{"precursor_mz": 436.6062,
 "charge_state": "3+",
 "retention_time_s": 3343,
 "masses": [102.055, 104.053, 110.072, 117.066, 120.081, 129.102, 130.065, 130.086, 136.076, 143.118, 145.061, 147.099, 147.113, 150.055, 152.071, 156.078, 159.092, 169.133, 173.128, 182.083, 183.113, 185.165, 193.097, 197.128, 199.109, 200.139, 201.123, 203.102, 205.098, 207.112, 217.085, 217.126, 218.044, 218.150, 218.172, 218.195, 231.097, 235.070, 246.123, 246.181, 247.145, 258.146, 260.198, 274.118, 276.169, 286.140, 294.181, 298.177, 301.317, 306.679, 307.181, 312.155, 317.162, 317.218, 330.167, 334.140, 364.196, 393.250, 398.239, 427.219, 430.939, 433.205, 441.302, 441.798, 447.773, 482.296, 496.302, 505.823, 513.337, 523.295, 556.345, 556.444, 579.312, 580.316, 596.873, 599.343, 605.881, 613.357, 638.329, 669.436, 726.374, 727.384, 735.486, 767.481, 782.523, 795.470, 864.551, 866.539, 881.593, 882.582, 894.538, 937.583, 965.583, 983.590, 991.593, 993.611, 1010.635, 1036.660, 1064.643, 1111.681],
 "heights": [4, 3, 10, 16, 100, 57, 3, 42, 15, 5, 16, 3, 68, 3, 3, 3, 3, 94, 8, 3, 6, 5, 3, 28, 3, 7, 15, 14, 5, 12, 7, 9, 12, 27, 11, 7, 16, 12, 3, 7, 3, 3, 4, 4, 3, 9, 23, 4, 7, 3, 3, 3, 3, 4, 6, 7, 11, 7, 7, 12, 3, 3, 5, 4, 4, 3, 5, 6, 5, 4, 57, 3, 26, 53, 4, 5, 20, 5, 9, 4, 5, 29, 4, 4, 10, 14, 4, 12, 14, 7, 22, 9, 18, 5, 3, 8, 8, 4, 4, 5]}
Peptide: PVTEVLRPVVAK, 99%
Modified residues: none
Formula: C60H106N16O16
Calculated monoisotopic mass: 1306.7973 Da
Precursor error: -0.4 ppm
Protein match: Regulator of G-protein signaling 12 (Rgs12, Q8CGE9)
Residues: 1055-1066
Organism: Mus musculus
Neutral mass: 1306.797 Da
Residues whose order the peaks leave open: P8-V9
Peak annotations:
ion	m/z
a2	169.133
y1	147.113
y10²⁺	556.345
y1-H2O	129.102
y1-NH3	130.086
b2	197.128
y2	218.150
y11²⁺	605.881
y2-NH3	201.123
y8	881.593
b7	795.470
b4	427.219
y7	782.523
y9-NH3	993.611
y9	1010.635
b7²⁺	398.239
y2-H2O	200.139
y9²⁺	505.823
VTE internal	330.167
y8²⁺	441.302
y5	513.337
b9²⁺	496.302
y10	1111.681
b3	298.177
a7	767.481
y3	317.218
y6	669.436
imm. E	102.055
y11-H2O²⁺	596.873
VTE-H2O internal	312.155
b9	991.593

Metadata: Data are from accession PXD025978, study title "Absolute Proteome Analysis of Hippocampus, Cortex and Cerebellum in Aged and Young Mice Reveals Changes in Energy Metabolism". Origin (species): Mus musculus. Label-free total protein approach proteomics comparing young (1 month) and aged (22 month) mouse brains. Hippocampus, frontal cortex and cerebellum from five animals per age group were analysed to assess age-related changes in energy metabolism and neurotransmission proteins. Sample conditions: strain: C57BL/10J; extract: SDS lysate, MED FASP LysC and trypsin digest. Peptides were produced with trypsin as the protease. Tandem mass spectra were obtained on Q Exactive HF by means of HCD fragmentation.